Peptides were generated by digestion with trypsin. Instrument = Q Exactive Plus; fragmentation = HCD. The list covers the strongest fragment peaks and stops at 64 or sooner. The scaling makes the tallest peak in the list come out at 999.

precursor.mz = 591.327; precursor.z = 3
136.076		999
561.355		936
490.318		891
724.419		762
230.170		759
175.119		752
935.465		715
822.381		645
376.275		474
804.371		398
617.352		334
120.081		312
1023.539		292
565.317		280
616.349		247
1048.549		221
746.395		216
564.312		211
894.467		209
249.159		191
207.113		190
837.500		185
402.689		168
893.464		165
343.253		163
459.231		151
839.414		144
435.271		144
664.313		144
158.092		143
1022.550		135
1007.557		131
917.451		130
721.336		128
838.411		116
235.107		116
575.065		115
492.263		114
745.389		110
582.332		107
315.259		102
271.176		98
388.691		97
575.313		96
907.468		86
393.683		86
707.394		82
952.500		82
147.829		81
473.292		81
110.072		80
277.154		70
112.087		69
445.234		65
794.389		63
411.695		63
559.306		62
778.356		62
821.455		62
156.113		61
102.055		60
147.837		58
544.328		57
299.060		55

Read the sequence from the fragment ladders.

The 3+ precursor ion, m/z 591.327, has neutral mass 1770.959 Da.

The y ladder begins at 19.018 (water plus a proton) and is read from the C-terminus:
y1 376.275: +357.257 = K(+229.16)
y2 490.318: +114.043 = N
y3 561.355: +71.037 = A
y4 724.419: +163.064 = Y
y5 837.500: +113.081 = L/I
Delta mass, final y ion to intact peptide (MH+): 934.47 = an unassigned stretch

b ions, from the N-terminus, starting at a proton (1.007):
b2 492.263: +491.256 = maybe D + F, or M + M, after taking off the terminal +229.16; order not shown
b4 664.313: +172.050 = maybe D + G; order not shown
b5 721.336: +57.023 = G
b6 822.381: +101.045 = T
b7 935.465: +113.084 = L/I
b8 1048.549: +113.084 = L/I

Reading, N- to C-terminus: [491.256 Da][172.050 Da]GTLLYANK(tmt) (unresolved stretches are given as masses). Read L as L or I.

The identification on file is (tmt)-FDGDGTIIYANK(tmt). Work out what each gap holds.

Gap 491.256 -> (tmt)-FD (491.258)
Gap 172.050 -> GD (172.048)
Calculated mass 1770.956 Da; observed 1770.959 Da.

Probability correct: 0.99
Ions assigned: 120.081 imm(F); 136.076 imm(Y); 207.113 YA-CO internal; 230.170 cleaved tag; 235.107 YA internal; 249.159 IY-CO internal; 277.154 IY internal; 376.275 y1; 473.292 y2-NH3; 490.318 y2; 492.263 b2; 544.328 y3-NH3; 561.355 y3; 664.313 b4; 707.394 y4-NH3; 721.336 b5; 724.419 y4; 794.389 a6; 804.371 b6-H2O; 822.381 b6; 837.500 y5; 907.468 a7; 917.451 b7-H2O; 935.465 b7; 1048.549 b8
Apparently also in the isolation window: (tmt)-LSADEFLR (2+, m/z 590.33): 175.119 y1; 435.271 y3; 564.312 y4; 616.349 b4; 745.389 b5